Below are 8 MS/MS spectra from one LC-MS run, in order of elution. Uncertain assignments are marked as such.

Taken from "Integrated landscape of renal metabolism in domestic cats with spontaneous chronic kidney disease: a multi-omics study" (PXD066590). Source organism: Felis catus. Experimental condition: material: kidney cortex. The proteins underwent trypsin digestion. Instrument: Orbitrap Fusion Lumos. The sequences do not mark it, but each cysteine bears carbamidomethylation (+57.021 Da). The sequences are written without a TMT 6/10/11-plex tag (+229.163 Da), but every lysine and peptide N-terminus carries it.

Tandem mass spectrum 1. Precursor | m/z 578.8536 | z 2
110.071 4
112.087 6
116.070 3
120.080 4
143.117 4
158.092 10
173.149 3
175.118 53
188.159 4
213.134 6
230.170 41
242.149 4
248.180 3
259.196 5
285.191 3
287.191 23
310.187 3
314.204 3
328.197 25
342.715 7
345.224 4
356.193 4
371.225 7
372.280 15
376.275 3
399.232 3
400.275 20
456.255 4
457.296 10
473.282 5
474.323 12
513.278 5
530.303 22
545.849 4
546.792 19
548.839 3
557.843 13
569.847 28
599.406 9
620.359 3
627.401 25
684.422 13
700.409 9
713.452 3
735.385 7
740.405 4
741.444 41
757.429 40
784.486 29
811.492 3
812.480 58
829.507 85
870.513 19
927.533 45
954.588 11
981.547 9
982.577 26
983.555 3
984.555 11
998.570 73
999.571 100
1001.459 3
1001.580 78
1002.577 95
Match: GLVGAGVAQR
Assignment confidence: 35%
Alternative assignments: GLVGGAVAQR 10%
Annotated peaks (best match):
110.071 4 ?
112.087 6 immonium R-NH3
116.070 3 ?
120.080 4 ?
143.117 4 ?
158.092 10 y1-NH3
173.149 3 ?
175.118 53 y1
188.159 4 ?
213.134 6 ?
230.170 41 intact tag
242.149 4 ?
248.180 3 ?
259.196 5 a1
285.191 3 ?
287.191 23 b1
310.187 3 ?
314.204 3 ?
328.197 25 ?
342.715 7 ?
345.224 4 ?
356.193 4 int. GVAQ
371.225 7 ?
372.280 15 a2
376.275 3 ?
399.232 3 ?
400.275 20 b2
456.255 4 y4-NH3
457.296 10 ?
473.282 5 y4
474.323 12 ?
513.278 5 y5-NH3
530.303 22 y5
545.849 4 ?
546.792 19 ?
548.839 3 ?
557.843 13 ?
569.847 28 parent-H2O²⁺
599.406 9 a5
620.359 3 ?
627.401 25 b5
684.422 13 b6
700.409 9 ?
713.452 3 ?
735.385 7 ?
740.405 4 y8-NH3
741.444 41 ?
757.429 40 y8
784.486 29 ?
811.492 3 ?
812.480 58 ?
829.507 85 ?
870.513 19 y9
927.533 45 ?
954.588 11 a9
981.547 9 ?
982.577 26 b9
983.555 3 ?
984.555 11 ?
998.570 73 ?
999.571 100 ?
1001.459 3 ?
1001.580 78 ?
1002.577 95 ?

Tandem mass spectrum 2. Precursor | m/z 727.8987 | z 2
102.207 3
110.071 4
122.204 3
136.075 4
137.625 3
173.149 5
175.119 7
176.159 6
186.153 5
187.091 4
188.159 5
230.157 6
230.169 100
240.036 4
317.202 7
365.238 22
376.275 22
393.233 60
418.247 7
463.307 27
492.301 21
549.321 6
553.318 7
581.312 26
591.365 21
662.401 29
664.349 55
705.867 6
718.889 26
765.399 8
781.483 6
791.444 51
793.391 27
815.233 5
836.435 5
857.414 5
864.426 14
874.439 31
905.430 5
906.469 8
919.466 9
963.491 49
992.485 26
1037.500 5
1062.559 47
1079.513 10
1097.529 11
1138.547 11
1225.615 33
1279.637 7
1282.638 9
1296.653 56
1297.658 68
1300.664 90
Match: no reliable match

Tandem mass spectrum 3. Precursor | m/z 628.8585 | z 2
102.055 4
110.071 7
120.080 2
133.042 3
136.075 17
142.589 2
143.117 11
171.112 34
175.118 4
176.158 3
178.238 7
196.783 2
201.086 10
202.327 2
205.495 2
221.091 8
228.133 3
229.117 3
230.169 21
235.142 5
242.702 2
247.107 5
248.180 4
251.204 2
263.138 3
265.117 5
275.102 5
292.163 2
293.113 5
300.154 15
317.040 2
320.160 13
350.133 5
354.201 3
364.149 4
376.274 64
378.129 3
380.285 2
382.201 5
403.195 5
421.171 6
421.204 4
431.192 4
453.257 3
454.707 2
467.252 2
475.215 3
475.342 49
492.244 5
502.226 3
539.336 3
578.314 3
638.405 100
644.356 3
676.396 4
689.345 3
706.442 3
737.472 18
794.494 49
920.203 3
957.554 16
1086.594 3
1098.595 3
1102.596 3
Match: no confident match

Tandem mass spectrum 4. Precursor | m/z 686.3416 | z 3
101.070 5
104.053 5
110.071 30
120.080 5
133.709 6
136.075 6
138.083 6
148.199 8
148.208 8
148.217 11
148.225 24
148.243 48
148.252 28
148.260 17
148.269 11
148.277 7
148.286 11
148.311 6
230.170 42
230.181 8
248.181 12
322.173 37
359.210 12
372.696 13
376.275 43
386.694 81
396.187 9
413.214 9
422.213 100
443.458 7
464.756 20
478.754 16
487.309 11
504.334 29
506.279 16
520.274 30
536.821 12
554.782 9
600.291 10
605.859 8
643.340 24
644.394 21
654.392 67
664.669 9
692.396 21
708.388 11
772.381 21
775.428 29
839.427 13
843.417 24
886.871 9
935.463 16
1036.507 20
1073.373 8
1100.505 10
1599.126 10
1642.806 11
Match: unassigned

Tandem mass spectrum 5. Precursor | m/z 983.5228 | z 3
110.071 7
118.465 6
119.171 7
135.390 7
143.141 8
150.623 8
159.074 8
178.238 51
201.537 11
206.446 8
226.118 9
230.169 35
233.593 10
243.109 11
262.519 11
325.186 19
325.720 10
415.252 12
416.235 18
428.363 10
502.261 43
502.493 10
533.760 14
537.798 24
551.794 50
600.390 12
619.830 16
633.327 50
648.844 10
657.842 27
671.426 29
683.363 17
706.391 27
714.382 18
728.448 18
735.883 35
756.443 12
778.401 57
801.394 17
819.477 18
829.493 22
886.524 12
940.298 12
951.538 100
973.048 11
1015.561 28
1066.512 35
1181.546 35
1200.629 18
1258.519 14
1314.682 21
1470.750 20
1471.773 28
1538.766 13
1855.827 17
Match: unassigned

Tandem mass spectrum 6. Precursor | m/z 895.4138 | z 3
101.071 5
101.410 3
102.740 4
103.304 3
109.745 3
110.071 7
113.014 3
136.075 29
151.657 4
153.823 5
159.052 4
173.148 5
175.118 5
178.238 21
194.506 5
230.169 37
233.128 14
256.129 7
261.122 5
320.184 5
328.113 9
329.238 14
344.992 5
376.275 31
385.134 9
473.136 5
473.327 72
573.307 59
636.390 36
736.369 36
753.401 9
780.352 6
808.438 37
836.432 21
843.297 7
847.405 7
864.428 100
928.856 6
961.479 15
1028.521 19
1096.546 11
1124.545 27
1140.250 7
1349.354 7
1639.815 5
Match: no confident match
A peptide near this m/z would explain some peaks: VEDYQPYPDDGM(ox)GYGDYPK [z=3] - 376.275: y1, 473.327: y2, 573.307: b3, 636.390: y3, 736.369: b4, 808.438: y5, 864.428: b5, 961.479: b6, 1028.521: y7, 1124.545: b7

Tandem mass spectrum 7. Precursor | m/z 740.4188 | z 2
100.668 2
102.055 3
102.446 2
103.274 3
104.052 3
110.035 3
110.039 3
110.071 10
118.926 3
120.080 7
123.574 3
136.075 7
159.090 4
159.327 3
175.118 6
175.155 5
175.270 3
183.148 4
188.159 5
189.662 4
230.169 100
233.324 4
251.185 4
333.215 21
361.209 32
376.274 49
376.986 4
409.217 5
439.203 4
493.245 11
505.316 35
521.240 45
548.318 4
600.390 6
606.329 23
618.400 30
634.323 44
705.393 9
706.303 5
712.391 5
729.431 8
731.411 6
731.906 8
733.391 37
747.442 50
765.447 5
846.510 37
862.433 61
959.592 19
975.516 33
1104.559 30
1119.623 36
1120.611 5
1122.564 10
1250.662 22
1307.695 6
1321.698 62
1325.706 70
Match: MLDICLEK
Assignment confidence: 35%
Annotated peaks:
100.668 2 ?
102.055 3 immonium E
102.446 2 ?
103.274 3 ?
104.052 3 immonium M
110.035 3 ?
110.039 3 ?
110.071 10 ?
118.926 3 ?
120.080 7 ?
123.574 3 ?
136.075 7 ?
159.090 4 ?
159.327 3 ?
175.118 6 ?
175.155 5 ?
175.270 3 ?
183.148 4 ?
188.159 5 ?
189.662 4 ?
230.169 100 intact tag
233.324 4 ?
251.185 4 ?
333.215 21 a1
361.209 32 b1
376.274 49 y1
376.986 4 ?
409.217 5 ?
439.203 4 ?
493.245 11 ?
505.316 35 y2
521.240 45 ?
548.318 4 ?
600.390 6 y3-H2O
606.329 23 ?
618.400 30 y3
634.323 44 ?
705.393 9 ?
706.303 5 ?
712.391 5 ?
729.431 8 ?
731.411 6 parent-H2O²⁺
731.906 8 parent-NH3²⁺
733.391 37 ?
747.442 50 ?
765.447 5 ?
846.510 37 ?
862.433 61 b5
959.592 19 ?
975.516 33 b6
1104.559 30 b7
1119.623 36 y7
1120.611 5 ?
1122.564 10 ?
1250.662 22 ?
1307.695 6 ?
1321.698 62 ?
1325.706 70 ?

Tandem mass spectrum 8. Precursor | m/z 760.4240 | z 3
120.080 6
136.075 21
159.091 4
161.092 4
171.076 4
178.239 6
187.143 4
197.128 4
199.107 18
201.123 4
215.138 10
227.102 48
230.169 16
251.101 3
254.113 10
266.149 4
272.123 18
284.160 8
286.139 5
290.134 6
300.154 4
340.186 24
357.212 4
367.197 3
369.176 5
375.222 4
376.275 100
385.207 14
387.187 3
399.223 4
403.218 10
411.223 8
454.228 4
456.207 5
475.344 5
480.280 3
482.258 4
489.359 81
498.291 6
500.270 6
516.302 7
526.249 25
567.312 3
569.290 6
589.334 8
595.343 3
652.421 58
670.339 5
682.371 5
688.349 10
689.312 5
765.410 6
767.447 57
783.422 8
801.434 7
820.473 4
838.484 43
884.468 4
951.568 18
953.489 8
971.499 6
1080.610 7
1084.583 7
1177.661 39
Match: none found